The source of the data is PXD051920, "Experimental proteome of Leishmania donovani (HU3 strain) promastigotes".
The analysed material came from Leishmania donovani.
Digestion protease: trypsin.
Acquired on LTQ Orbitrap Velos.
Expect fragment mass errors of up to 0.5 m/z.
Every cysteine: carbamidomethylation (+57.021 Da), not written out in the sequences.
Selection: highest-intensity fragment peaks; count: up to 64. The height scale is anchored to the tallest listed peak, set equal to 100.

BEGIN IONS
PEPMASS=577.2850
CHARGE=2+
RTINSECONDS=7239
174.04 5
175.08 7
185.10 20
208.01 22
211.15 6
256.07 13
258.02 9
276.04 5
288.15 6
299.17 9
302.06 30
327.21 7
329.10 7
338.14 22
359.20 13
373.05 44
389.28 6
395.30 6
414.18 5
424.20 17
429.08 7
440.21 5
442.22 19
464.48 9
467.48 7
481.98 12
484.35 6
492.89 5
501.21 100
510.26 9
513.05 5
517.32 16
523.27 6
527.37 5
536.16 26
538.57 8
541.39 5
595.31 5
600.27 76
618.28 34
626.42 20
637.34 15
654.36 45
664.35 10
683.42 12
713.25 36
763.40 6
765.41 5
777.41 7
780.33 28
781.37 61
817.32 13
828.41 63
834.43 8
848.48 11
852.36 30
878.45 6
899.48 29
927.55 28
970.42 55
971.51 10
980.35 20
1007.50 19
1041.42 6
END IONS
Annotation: 174.04 = b1; 258.02 = y2-H2O; 276.04 = y2; 302.06 = b2; 373.05 = b3; 389.28 = y3; 517.32 = y4; 536.16 = b4; 618.28 = y5; 637.34 = b5; 763.40 = y6-H2O; 765.41 = b6; 781.37 = y6; 834.43 = y7-H2O; 852.36 = y7; 878.45 = b7; 980.35 = y8; 1007.50 = b8
Suggested sequence: [+42.0106]-MQAYTQLEK
Probability: 99%
Could also be: none in contention
Molecular formula: C50H80N12O17S | Matched intensity: 30% | Observed mass: 1152.555 Da